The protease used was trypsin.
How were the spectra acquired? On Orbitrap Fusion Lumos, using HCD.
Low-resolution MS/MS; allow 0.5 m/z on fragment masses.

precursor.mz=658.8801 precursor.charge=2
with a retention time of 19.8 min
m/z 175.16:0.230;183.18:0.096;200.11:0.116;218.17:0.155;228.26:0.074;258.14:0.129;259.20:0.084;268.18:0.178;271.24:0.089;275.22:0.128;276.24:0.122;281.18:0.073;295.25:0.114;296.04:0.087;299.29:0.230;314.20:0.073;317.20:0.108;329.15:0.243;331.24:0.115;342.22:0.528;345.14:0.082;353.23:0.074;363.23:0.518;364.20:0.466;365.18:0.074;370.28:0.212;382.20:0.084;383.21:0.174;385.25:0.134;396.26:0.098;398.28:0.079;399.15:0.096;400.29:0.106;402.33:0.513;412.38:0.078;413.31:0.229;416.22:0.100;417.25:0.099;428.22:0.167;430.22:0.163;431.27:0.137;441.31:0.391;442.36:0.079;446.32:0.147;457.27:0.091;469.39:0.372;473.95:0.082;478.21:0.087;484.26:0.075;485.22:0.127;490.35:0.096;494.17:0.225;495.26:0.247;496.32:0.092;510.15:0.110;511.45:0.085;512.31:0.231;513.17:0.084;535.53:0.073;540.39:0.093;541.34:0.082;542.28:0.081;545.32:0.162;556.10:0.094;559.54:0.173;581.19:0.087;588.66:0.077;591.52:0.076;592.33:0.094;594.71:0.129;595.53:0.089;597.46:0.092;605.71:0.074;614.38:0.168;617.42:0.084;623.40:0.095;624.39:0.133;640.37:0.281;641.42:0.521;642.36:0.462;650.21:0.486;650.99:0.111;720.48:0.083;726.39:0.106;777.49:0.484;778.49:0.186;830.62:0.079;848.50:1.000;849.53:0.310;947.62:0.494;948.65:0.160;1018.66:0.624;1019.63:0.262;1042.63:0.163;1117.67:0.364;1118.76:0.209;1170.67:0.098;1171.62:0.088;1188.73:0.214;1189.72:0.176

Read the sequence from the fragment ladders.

The precursor appears at m/z 658.8801 with charge 2+; its neutral mass is 1315.746 Da.

For the y series, read from the C-terminus and start from water plus a proton (19.018):
y2 275.22: +256.20 = possibly K/Q + K/Q
y4 490.35: +215.13 = a gap, perhaps K/Q + S, or N + T
y5 591.52: +101.17 = T
y6 720.48: +128.96 = E
y7 777.49: +57.01 = G
y8 848.50: +71.01 = A
y9 947.62: +99.12 = V
y10 1018.66: +71.04 = A
y11 1117.67: +99.01 = V
y12 1188.73: +71.06 = A
Remainder from the last y ion to MH+: 128.02 = K/Q

Starting from a proton (1.007), the b series reads from the N-terminus:
b2 200.11: +199.10 = a gap, perhaps A + K/Q
b3 299.29: +99.18 = V
b4 370.28: +70.99 = A
b5 469.39: +99.11 = V
b6 540.39: +71.00 = A
b7 597.46: +57.07 = G
b8 726.39: +128.93 = E
b? 1042.63: +316.24 = a gap, not read here
b? 1170.67: +128.04 = K/Q
The last b ion falls 128.07 short of MH+ minus water, which corresponds to K/Q

From these steps alone: (K/Q)AVAVAGET[215.13 Da](K/Q)(K/Q).

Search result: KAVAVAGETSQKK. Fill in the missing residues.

215.13 = SQ (calculated 215.091)
Its calculated mass is 1315.746 Da, and the precursor gives 1315.746.

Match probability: 0.99
Peak labels: y2+ +KK = 275.22 | y4+ +SQ = 490.35 | y5+ +T = 591.52 | y6+ +E = 720.48 | y7+ +G = 777.49 | y8+ +A = 848.50 | y9+ +V = 947.62 | y10+ +A = 1018.66 | y11+ +V = 1117.67 | y11++ = 559.54 | y12+ +A = 1188.73 | b2+ +KA = 200.11 | b3+ +V = 299.29 | b4+ +A = 370.28 | b5+ +V = 469.39 | b6+ +A = 540.39 | b7+ +G = 597.46 | b8+ +E = 726.39 | b11+ +TSQ = 1042.63 | b12+ +K = 1170.67 | y8-H2O+ = 830.62 | b2-NH3+ = 183.18 | b3-H2O+ = 281.18 | b4-NH3+ = 353.23 | a3+ = 271.24 | parent-H2O++ = 650.21 | y7+ isotope = 778.49 | y8+ isotope = 849.53 | y9+ isotope = 948.65 | y10+ isotope = 1019.63 | y11+ isotope = 1118.76 | b12+ isotope = 1171.62 | y12+ isotope = 1189.72